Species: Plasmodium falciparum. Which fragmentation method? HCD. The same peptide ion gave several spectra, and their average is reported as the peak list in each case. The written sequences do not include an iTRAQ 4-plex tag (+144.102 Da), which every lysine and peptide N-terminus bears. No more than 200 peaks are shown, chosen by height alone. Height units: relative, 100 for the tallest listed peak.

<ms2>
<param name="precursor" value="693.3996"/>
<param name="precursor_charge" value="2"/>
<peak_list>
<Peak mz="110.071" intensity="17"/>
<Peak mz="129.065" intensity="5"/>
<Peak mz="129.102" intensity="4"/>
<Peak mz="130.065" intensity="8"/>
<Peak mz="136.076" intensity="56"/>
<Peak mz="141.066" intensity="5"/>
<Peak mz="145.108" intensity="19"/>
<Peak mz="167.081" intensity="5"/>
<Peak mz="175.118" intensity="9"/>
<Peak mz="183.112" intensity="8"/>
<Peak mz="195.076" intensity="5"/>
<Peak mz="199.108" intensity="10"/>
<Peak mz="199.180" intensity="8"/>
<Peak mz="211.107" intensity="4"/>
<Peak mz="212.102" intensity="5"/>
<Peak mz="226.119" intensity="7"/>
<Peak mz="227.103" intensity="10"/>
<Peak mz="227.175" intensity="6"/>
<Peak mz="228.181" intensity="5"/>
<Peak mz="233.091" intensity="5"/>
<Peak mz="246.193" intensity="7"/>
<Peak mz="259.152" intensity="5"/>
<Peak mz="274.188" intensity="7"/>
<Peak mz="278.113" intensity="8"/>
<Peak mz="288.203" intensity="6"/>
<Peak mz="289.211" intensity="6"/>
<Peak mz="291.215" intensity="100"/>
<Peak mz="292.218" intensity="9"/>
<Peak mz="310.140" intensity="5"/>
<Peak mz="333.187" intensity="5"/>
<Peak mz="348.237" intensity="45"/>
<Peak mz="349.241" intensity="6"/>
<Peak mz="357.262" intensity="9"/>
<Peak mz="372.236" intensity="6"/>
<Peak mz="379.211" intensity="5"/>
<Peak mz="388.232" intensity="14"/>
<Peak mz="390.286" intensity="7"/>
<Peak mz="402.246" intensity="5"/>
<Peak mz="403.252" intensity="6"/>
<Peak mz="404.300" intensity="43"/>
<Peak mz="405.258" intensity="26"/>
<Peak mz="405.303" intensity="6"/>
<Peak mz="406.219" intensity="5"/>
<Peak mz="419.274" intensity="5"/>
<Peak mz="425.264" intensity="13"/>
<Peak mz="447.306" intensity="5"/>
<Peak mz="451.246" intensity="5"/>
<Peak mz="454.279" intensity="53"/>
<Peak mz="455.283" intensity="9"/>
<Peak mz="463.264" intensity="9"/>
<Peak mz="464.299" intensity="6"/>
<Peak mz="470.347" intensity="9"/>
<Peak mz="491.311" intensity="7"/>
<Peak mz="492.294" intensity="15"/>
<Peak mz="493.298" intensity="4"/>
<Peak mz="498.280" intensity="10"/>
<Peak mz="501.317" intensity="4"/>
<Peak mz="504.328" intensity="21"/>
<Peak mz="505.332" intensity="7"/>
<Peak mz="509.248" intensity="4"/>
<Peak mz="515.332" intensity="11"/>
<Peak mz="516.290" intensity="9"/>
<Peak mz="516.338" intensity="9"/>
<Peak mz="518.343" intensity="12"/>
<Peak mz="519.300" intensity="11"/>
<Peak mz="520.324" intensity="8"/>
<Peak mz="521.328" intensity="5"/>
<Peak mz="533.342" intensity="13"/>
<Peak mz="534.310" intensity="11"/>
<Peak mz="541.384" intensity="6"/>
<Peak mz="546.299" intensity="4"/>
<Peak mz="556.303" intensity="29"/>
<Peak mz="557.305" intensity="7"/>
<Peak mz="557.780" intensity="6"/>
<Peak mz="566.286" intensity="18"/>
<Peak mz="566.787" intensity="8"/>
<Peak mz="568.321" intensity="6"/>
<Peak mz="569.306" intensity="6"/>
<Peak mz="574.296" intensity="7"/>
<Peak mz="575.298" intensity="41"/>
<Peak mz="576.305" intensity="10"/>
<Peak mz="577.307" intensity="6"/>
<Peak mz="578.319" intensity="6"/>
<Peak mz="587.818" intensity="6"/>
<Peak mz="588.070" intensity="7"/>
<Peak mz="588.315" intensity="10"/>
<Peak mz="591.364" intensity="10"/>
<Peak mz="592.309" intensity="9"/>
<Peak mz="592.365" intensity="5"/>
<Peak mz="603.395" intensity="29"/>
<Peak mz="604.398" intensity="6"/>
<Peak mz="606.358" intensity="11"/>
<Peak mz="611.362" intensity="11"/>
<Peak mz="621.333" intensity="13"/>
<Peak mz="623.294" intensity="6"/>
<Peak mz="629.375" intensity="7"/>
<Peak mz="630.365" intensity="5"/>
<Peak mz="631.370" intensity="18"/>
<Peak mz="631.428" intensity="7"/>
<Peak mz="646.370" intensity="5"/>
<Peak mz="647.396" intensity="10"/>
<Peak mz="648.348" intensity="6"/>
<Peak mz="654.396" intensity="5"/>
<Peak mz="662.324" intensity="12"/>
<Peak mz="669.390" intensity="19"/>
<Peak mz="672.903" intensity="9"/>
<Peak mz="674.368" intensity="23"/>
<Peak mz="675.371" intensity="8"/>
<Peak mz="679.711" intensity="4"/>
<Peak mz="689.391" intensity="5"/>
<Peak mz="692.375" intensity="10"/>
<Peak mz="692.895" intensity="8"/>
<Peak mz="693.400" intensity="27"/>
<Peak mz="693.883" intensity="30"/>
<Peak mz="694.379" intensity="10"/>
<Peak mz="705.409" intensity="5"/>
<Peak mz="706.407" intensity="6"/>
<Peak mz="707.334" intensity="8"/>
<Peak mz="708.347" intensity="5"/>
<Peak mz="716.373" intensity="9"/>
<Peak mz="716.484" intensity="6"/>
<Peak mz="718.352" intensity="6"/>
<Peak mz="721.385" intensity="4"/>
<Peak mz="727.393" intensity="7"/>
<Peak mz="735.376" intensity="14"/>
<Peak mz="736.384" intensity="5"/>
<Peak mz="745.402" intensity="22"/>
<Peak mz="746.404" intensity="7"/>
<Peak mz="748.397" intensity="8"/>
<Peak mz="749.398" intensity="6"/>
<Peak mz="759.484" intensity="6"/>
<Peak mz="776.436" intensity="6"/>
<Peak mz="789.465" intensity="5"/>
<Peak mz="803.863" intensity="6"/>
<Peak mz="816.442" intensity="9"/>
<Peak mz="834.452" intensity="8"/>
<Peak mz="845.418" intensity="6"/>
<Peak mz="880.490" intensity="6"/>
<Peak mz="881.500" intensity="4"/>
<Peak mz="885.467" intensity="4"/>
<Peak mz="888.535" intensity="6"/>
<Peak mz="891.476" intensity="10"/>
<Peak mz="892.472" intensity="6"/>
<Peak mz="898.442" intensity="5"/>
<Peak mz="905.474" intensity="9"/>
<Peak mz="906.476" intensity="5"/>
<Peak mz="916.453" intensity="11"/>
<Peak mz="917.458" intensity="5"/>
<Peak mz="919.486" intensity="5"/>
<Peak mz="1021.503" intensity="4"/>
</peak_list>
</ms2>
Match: VILAEFDYK
P(correct): 99%
Mods: only the fixed ones
Elemental formula: C61[13C]6H104N12[15N]2O17
Calculated mass: 1384.7846 Da
Matched peaks: [(291.215, "y1+"), (454.279, "y2+"), (569.306, "y3+"), (716.373, "y4+"), (845.418, "y5+"), (916.453, "y6+"), (357.262, "b2+"), (470.347, "b3+"), (541.384, "b4+"), (274.188, "y1-NH3+"), (898.442, "y6-H2O+"), (693.400, "precursor++"), (136.076, "Imm-Y"), (145.108, "whole tag"), (292.218, "y1+ 13C"), (455.283, "y2+ 13C"), (917.458, "y6+ 13C")]